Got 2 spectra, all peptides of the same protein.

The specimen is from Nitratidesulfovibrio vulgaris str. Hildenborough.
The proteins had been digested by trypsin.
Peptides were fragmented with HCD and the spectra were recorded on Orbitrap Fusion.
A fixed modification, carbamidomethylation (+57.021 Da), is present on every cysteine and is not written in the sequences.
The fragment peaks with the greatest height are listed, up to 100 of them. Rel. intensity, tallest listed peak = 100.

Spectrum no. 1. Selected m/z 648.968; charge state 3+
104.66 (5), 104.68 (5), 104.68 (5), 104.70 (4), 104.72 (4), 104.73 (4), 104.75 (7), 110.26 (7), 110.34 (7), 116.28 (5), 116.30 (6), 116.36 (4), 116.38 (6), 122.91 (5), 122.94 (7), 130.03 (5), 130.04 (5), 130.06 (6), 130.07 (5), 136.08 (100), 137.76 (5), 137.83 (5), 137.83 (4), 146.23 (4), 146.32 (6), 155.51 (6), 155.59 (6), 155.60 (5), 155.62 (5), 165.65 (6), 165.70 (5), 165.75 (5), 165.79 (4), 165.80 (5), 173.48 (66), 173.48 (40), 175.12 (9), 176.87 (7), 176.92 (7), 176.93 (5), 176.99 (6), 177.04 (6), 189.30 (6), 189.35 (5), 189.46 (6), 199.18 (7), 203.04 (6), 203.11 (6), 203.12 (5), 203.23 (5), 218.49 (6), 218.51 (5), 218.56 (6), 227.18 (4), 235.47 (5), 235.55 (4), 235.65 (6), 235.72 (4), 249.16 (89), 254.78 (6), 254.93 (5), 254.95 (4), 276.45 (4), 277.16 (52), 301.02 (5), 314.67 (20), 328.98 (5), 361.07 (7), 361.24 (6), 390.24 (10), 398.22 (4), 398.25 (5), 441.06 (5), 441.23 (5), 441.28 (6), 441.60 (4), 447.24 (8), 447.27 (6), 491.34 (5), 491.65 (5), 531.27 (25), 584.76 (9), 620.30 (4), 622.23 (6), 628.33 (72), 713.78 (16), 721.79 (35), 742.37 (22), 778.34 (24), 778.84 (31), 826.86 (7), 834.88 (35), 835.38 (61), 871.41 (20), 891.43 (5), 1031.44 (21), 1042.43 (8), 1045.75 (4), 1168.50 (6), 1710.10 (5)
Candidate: YLLLCNHCENPPCVR
Conf.: 0.99
Peaks accounted for: {"imm Y": 136.08, "a2": 249.16, "y5": 628.33, "y13^2+ iso1": 835.38, "b2": 277.16, "y11^2+": 721.79, "y13^2+": 834.88, "y12^2+ iso1": 778.84, "y4": 531.27, "y12^2+": 778.34, "y6": 742.37, "y8": 1031.44, "y7": 871.41, "y5^2+": 314.67, "b3": 390.24, "y1": 175.12, "y9^2+": 584.76, "LL-CO internal": 199.18, "y9": 1168.50, "y14^2+": 891.43, "LL internal": 227.18}

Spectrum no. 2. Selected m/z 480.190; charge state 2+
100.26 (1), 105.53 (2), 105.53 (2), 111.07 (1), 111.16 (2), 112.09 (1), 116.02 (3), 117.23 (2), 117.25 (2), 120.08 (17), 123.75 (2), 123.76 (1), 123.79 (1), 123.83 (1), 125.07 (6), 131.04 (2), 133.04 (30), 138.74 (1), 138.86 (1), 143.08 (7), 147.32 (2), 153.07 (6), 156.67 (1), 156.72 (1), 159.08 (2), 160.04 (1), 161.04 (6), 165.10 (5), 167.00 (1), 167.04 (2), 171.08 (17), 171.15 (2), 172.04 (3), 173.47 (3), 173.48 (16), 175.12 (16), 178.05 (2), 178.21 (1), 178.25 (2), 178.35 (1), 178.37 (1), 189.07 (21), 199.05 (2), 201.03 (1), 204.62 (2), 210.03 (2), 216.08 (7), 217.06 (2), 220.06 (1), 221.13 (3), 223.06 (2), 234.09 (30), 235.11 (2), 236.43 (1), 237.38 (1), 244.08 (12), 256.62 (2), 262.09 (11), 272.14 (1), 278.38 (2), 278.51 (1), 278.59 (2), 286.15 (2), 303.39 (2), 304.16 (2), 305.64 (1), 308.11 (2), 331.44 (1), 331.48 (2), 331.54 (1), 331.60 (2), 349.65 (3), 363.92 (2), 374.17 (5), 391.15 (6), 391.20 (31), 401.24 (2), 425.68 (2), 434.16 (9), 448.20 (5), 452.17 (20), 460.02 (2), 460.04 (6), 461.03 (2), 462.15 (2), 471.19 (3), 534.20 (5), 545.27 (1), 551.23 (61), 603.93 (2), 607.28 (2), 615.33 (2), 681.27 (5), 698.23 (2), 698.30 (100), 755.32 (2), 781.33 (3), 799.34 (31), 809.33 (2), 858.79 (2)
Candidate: CTFCSER
Conf.: 0.99
Peaks accounted for: {"y5": 698.30, "y4": 551.23, "y6": 799.34, "y3": 391.20, "a2": 234.09, "a1": 133.04, "imm F": 120.08, "y1": 175.12, "b2-H2O": 244.08, "b2": 262.09, "b3-H2O": 391.15, "y5-NH3": 681.27, "y4-NH3": 534.20, "y3-NH3": 374.17, "precursor-H2O^2+": 471.19, "y5^2+": 349.65, "y6-H2O": 781.33, "FC internal": 308.11, "y2": 304.16, "y2-H2O": 286.15, "imm R-NH3": 112.09}

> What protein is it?
Reductase, iron-sulfur binding subunit, putative (DVU_1287, Q72CJ6).

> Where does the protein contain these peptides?
YLLLCNHCENPPCVR (120-134), CTFCSER (200-206).

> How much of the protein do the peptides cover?
Together they cover 22 out of 261 residues (8%).